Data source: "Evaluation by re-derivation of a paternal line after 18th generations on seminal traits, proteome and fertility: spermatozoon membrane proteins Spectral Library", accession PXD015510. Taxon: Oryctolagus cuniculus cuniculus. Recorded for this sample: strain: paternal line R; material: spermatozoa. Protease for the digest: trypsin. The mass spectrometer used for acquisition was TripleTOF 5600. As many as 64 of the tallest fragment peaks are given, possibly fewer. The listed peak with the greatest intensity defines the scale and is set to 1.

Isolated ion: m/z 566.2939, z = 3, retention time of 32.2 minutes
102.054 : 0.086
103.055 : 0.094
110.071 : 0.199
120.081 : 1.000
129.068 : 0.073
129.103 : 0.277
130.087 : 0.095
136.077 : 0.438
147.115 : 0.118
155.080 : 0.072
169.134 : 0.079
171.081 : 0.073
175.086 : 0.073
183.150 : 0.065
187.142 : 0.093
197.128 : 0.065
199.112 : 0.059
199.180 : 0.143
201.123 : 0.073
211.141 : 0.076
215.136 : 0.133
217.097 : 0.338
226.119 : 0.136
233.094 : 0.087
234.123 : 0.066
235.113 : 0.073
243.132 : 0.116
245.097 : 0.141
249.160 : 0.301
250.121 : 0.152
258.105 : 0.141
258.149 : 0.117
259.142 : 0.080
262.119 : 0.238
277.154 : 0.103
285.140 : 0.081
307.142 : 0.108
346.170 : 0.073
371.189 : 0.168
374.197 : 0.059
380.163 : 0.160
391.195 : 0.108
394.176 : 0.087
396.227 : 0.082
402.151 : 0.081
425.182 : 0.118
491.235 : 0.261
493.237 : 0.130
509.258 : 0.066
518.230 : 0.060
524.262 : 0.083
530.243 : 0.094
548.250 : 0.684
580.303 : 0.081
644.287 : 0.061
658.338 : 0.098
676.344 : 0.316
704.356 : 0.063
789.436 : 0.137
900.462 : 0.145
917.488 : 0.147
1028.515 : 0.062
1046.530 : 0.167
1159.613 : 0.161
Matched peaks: 102.054 -> imm(E), 120.081 -> imm(F), 129.103 -> y1-18, 130.087 -> y1-17, 136.077 -> imm(Y), 147.115 -> y1, 155.080 -> int GP, 234.123 -> a2, 243.132 -> int IE, 249.160 -> int YI-28, 262.119 -> b2, 277.154 -> int YI, 307.142 -> y2, 391.195 -> int NYI, 394.176 -> y3, 425.182 -> b3, 530.243 -> y5-18, 548.250 -> y5, 658.338 -> y6-18, 676.344 -> y6, 789.436 -> y7, 900.462 -> y8-17, 917.488 -> y8, 1028.515 -> y9-18, 1046.530 -> y9, 1159.613 -> y10
Sequences that fit:
1. FNYIIEQIKGPSC[Carbamidomethyl]K - 99%
Chemical formula: C77H121N19O22S; Monoisotopic mass: 1695.8654 Da; Matched intensity: 57%; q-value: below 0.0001; From protein: Dynein axonemal heavy chain 8 (DNAH8, G1T585); Location: 186-199; Precursor neutral mass: 1695.860 Da; Order not fixed by the main ion series: F1-N2, G10-P11